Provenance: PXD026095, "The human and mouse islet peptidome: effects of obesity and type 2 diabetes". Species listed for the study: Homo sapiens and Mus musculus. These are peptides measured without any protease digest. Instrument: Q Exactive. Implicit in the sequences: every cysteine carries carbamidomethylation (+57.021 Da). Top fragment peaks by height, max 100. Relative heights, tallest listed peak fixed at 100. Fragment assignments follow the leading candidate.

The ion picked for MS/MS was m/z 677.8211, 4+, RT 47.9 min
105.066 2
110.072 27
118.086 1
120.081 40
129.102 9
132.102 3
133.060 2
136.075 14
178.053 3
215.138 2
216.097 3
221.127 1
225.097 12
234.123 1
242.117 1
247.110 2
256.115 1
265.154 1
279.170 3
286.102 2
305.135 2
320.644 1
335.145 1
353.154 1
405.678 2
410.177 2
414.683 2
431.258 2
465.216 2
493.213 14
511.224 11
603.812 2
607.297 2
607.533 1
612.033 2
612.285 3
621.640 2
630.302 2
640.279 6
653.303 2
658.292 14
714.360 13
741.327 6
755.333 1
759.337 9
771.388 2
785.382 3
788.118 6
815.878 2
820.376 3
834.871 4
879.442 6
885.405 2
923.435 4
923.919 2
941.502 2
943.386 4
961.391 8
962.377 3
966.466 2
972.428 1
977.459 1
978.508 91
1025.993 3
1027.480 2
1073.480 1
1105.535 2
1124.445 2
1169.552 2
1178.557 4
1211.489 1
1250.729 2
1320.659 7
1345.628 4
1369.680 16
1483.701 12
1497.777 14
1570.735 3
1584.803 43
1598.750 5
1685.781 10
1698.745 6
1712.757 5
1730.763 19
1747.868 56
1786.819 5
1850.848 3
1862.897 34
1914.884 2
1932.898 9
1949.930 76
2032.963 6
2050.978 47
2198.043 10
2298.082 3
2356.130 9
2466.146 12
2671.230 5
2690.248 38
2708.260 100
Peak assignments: 118.086 is y(1) +V, 265.154 is y(2) +F, 978.508 is y(8), 603.812 is y(10)++ +LD, 1369.680 is y(11) +Y, 1497.777 is y(12) +K, 1584.803 is y(13) +S, 1747.868 is y(14) +Y, 1862.897 is y(15) +D, 621.640 is y(15)+++, 1949.930 is y(16) +S, 2050.978 is y(17) +T, 1025.993 is y(17)++, 2198.043 is y(18) +F, 2356.130 is y(20) +GT, 1178.557 is y(20)++, 225.097 is b(2) +HS, 353.154 is b(3) +Q, 410.177 is b(4) +G, 511.224 is b(5) +T, 256.115 is b(5)++, 658.292 is b(6) +F, 759.337 is b(7) +T, 961.391 is b(9) +SD, 1211.489 is b(11) +YS, 1730.763 is b(15), 923.435 is y(15)-NH3++, 1932.898 is y(16)-NH3, 966.466 is y(16)-H2O++, 2032.963 is y(17)-H2O, 1169.552 is y(20)-H2O++, 2466.146 is y(21)-H2O, 335.145 is b(3)-H2O, 493.213 is b(5)-H2O, 247.110 is b(5)-H2O++, 640.279 is b(6)-H2O, 320.644 is b(6)-H2O++, 741.327 is b(7)-H2O, 414.683 is b(8)-H2O++, 943.386 is b(9)-H2O, 1712.757 is b(15)-H2O, 2708.260 is p, 216.097 is internal-SQ, 110.072 is Imm-H, 120.081 is Imm-F, 136.075 is Imm-Y
ID: HSQGTFTSDYSKYLDSRRAQDFV
Probability: 0.99
Molecular formula: C118H174N34O40; Monoisotopic mass: 2707.2627 Da; Cleavages seen: 15 of 22; Stretches of unproven order: H1-S2, L14-D15, S16-D21